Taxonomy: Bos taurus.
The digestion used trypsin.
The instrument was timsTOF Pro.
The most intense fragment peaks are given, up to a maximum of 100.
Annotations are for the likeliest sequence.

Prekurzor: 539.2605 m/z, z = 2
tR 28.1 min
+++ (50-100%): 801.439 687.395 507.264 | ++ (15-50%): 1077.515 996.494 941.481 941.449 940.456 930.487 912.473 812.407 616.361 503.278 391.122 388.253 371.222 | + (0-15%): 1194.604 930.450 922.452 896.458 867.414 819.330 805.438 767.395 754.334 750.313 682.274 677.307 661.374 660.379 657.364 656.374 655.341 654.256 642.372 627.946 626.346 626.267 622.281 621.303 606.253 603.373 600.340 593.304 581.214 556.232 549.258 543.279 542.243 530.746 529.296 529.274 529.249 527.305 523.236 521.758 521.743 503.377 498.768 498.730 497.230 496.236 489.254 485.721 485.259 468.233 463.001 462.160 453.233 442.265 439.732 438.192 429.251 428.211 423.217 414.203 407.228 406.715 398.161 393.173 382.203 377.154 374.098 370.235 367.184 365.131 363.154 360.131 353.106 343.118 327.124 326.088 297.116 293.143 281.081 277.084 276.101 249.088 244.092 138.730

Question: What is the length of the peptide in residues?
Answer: Number of residues: 9.

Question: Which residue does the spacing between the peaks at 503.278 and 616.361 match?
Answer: Spacing 113.083 -> leucine or isoleucine (L/I), residue mass 113.084.

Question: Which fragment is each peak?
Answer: 388.253 is y3 +QLK; 503.278 is y4 +D; 616.361 is y5 +L; 687.395 is y6 +A; 801.439 is y7 +N; 930.487 is y8 +E; 277.084 is b2 +M(ox)E; 391.122 is b3 +N; 462.160 is b4 +A; 371.222 is y3-NH3; 485.259 is y4-H2O; 912.473 is y8-H2O; 374.098 is b3-NH3; 398.161 is b4-CH4SO; 754.334 is b7-CH4SO; 867.414 is b8-CH4SO; 249.088 is a2; 507.264 is prec-CH4SO++; 530.746 is prec-NH3++; 1077.515 is prec; 428.211 is int. ENAL

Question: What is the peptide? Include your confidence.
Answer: M(ox)ENALDQLK
Estimated probability: 99%
Not ruled out: none close